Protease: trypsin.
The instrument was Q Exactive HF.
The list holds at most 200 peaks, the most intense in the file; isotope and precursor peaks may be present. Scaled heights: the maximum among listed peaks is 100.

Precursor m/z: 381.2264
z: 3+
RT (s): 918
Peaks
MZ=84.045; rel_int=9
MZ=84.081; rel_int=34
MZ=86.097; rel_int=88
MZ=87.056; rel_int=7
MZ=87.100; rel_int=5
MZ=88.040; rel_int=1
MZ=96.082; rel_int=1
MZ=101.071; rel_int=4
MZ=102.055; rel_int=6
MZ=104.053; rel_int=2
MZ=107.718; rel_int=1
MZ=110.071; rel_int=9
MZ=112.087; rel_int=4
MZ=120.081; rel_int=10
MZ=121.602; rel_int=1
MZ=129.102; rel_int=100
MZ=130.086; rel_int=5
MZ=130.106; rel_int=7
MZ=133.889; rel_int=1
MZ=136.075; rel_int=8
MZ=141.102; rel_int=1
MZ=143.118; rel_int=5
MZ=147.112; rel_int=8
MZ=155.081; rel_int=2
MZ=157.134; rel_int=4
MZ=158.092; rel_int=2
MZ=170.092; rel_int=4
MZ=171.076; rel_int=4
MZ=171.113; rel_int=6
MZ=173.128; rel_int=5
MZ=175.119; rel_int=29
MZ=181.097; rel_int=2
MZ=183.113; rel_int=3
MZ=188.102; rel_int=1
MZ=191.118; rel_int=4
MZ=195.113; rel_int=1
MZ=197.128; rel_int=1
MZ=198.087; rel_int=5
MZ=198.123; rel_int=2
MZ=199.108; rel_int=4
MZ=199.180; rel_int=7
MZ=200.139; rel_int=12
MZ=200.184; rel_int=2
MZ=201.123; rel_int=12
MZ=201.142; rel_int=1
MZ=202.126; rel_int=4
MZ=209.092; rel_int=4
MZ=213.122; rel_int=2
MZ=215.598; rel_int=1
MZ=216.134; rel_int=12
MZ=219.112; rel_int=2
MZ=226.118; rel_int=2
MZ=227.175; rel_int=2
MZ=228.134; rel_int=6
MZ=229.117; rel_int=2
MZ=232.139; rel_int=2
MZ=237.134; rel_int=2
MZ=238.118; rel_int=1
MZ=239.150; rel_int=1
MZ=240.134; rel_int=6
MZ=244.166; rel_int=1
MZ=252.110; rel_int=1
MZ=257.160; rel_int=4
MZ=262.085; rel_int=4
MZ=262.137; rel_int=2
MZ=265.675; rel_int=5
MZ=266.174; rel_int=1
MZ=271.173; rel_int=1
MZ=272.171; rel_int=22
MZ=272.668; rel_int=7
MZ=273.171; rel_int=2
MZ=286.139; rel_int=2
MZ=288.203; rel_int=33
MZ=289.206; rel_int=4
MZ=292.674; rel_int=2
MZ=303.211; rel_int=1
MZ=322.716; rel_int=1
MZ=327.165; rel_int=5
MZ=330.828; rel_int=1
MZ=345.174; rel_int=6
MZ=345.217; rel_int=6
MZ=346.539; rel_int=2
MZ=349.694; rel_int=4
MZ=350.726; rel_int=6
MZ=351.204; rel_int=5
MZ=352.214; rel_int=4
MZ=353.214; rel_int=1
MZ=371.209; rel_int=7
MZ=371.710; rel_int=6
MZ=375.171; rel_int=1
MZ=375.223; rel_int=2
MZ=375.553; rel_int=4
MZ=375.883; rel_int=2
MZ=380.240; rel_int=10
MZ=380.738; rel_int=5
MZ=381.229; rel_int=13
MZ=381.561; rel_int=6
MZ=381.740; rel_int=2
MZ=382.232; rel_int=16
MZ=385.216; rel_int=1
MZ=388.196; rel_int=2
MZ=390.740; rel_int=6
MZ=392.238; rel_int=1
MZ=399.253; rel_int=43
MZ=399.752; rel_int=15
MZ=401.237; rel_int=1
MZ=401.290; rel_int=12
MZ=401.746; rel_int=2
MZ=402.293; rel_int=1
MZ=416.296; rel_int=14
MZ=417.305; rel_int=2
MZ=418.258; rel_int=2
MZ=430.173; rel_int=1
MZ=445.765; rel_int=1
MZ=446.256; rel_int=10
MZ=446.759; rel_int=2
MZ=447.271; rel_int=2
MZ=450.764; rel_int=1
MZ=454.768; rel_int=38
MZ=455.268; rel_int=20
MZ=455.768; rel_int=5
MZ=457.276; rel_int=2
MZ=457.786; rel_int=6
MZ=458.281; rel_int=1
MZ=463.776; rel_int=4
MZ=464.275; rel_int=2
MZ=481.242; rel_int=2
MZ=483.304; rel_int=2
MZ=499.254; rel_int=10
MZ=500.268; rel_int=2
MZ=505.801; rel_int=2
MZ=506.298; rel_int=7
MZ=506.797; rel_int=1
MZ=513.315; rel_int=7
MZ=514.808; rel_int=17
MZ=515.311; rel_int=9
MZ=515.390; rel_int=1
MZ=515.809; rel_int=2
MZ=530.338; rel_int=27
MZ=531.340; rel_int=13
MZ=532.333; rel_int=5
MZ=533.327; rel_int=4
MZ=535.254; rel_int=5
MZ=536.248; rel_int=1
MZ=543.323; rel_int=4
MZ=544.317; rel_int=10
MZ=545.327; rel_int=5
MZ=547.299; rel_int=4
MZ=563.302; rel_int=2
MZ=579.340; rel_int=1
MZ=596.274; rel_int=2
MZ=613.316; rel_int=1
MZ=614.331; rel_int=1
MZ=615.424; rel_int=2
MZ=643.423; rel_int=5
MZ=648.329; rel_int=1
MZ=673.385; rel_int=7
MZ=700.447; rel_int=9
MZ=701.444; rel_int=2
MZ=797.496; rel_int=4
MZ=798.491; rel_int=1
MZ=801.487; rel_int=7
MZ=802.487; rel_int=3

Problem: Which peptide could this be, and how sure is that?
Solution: SKEPGLNKLR
Conf.: 99%

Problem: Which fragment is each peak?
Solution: 175.119 is y(1) | 288.203 is y(2) | 416.296 is y(3) | 530.338 is y(4) | 265.675 is y(4)++ | 643.423 is y(5) | 700.447 is y(6) | 350.726 is y(6)++ | 797.496 is y(7) | 399.253 is y(7)++ | 463.776 is y(8)++ | 352.214 is y(9)+++ | 216.134 is b(2) | 345.174 is b(3) | 499.254 is b(5) | 158.092 is y(1)-NH3 | 271.173 is y(2)-NH3 | 200.139 is y(3)-NH3++ | 513.315 is y(4)-NH3 | 257.160 is y(4)-NH3++ | 390.740 is y(7)-NH3++ | 454.768 is y(8)-H2O++ | 198.123 is b(2)-H2O | 199.108 is b(2)-NH3 | 327.165 is b(3)-H2O | 481.242 is b(5)-H2O | 375.223 is p-H2O+++ | 375.553 is p-NH3+++ | 381.229 is p+++ | 143.118 is GL-CO internal | 155.081 is PG internal | 171.113 is GL internal | 228.134 is LN internal | 84.045 is imm E-H2O | 84.081 is imm K-NH3 | 86.097 is imm L/I | 87.056 is imm N | 102.055 is imm E | 112.087 is imm R-NH3 | 87.100 is imm L/I M+1 | 266.174 is y(4)++ M+1 | 289.206 is y(2) M+1 | 381.561 is p+++ M+1 | 399.752 is y(7)++ M+1 | 455.268 is y(8)-H2O++ M+1 | 455.768 is y(8)-H2O++ M+2 | 464.275 is y(8)++ M+1 | 531.340 is y(4) M+1 | 701.444 is y(6) M+1